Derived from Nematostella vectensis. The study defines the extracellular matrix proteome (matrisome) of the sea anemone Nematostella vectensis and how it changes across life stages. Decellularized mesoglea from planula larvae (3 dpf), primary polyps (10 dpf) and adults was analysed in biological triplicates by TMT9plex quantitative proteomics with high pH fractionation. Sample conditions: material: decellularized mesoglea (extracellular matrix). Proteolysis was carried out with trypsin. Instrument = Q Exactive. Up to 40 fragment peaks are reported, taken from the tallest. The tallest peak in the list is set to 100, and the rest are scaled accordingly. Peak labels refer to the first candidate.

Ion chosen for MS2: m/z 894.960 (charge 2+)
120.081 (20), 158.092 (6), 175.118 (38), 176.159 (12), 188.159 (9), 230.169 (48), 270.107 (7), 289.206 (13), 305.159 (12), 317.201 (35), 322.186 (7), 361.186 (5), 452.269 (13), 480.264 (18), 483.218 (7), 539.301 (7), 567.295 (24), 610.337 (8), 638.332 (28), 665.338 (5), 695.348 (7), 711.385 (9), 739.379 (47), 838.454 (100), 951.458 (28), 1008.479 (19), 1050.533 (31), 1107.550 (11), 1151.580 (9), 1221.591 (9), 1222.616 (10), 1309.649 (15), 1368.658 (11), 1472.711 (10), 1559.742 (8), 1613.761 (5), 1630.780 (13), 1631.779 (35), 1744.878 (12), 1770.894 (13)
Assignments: 120.081 -> imm(F), 158.092 -> y1-NH3, 175.118 -> y1, 230.169 -> tag ion, 270.107 -> int. PDG, 289.206 -> a1, 305.159 -> y2-NH3, 317.201 -> b1, 322.186 -> y2, 361.186 -> int. VNF, 452.269 -> a2, 480.264 -> b2, 483.218 -> int. PDGVN, 539.301 -> a3, 567.295 -> b3, 610.337 -> a4, 638.332 -> b4, 665.338 -> y5-NH3, 711.385 -> a5, 739.379 -> b5, 838.454 -> y7, 951.458 -> b7, 1008.479 -> b8, 1050.533 -> y9, 1107.550 -> b9, 1151.580 -> y10, 1221.591 -> b10, 1222.616 -> y11, 1309.649 -> y12, 1368.658 -> b11, 1472.711 -> y13
Best hit: (tmt)-SYSATPDGVNFVFR
Confidence: 0.99
Modifications: a TMT 6/10/11-plex tag on the N-terminus
Chemical formula: C79[13C]4H122N19[15N]O24
Bonds covered: 12 of 13
Protein match: Dystroglycan 1 (NEMVEDRAFT_v1g244701, A7SEJ5)
Species: Nematostella vectensis
Measured neutral mass: 1787.905 Da
Residues whose order the peaks leave open: P6-D7